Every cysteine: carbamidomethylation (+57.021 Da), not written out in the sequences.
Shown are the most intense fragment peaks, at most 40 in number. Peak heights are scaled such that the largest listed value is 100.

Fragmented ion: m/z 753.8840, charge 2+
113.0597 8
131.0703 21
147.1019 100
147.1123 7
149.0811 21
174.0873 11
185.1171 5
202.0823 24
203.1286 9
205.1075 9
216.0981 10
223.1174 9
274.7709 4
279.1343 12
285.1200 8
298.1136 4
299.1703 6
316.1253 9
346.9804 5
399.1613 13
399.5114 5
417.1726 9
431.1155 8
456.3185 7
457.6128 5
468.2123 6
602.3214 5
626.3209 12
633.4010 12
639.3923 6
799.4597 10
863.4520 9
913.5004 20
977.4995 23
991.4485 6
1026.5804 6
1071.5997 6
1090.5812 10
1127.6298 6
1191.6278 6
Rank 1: WETLTEVQ(deam)AMIGK (55%) / other (45%)
Peak annotations: 147.1123 y1, 298.1136 b2-H2O, 316.1253 b2, 399.1613 b3-H2O, 417.1726 b3, 977.4995 y9, 1090.5812 y10, 1191.6278 y11

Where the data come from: Protease: trypsin. Instrument: Q Exactive, HCD.